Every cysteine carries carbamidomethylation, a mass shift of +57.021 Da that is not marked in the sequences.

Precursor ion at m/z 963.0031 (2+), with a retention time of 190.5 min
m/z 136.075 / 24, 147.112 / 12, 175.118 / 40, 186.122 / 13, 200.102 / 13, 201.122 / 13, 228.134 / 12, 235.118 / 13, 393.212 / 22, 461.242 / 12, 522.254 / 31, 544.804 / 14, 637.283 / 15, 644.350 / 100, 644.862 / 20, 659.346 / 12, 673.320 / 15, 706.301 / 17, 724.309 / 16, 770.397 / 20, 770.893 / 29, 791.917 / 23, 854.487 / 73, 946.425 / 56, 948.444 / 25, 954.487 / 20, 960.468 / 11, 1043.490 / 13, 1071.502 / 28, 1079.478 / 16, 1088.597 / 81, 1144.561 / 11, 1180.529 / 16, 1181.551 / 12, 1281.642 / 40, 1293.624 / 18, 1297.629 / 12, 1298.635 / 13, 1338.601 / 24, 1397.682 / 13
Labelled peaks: 175.118 is y(1) +R; 644.350 is y(6); 854.487 is y(8) +PL; 1088.597 is y(10) +PH; 544.804 is y(10)^2+; 644.862 is y(12)^2+ +SL; 393.212 is b(4); 522.254 is b(5) +E; 637.283 is b(6) +D; 724.309 is b(7) +S; 1071.502 is b(10) +LPH; 1281.642 is b(12) +PL; 706.301 is b(7)-H2O; 954.487 is prec-NH3^2+; 201.122 is internal SL; 235.118 is internal PH
Shortlist: {"[Gln->pyro-Glu]-QPLAEDSLPHPLPPAGFR": "high, 90%"}
Bonds covered: 8 of 17; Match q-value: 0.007; Neutral mass: 1923.992 Da; Residues the ladder does not order: Q1-A4, P9-H10, P11-L12, P13-F17

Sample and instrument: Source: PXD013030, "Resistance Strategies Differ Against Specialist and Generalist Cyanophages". Sample details: organism: Synechococcus; treatment: cyanophage infection. Cleaved with trypsin. These are HCD spectra acquired on Q Exactive.